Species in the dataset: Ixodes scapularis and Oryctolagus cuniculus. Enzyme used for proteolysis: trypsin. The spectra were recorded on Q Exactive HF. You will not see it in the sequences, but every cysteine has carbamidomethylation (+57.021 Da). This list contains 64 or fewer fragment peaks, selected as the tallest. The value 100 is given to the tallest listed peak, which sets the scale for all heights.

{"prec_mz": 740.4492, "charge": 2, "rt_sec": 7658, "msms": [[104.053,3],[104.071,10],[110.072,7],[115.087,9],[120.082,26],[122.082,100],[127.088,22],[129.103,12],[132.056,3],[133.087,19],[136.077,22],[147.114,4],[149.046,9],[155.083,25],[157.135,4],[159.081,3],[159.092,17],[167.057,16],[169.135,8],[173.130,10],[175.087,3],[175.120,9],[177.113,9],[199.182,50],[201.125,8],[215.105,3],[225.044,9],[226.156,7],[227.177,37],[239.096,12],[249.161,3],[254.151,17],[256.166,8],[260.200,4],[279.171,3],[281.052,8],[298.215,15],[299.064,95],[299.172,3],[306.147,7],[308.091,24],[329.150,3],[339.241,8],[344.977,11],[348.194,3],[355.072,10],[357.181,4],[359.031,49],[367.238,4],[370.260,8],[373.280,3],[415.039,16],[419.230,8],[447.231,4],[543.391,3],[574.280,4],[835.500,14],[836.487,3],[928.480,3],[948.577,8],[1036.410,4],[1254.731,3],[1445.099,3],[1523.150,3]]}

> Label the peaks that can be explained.
129.103 [y1-H2O]; 136.077 [Imm-Y]; 147.114 [y1]; 199.182 [a2]; 227.177 [b2]; 260.200 [y2]; 298.215 [b3]; 373.280 [y3]; 543.391 [y5]; 835.500 [y7]; 948.577 [y8]

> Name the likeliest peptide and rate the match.
LLAAYLYEVALLK (confidence 0.99)

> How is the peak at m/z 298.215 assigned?
Ion: b3. m/z: 298.215. Corresponds to the first 3 residues (LLA), charge 1+.

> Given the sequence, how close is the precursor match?
+6.1 ppm, based on a calculated m/z of 740.4447.

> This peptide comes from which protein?
CNDP dipeptidase, putative (IscW_ISCW017703, B7PIM5, Ixodes scapularis), residues 462 to 474.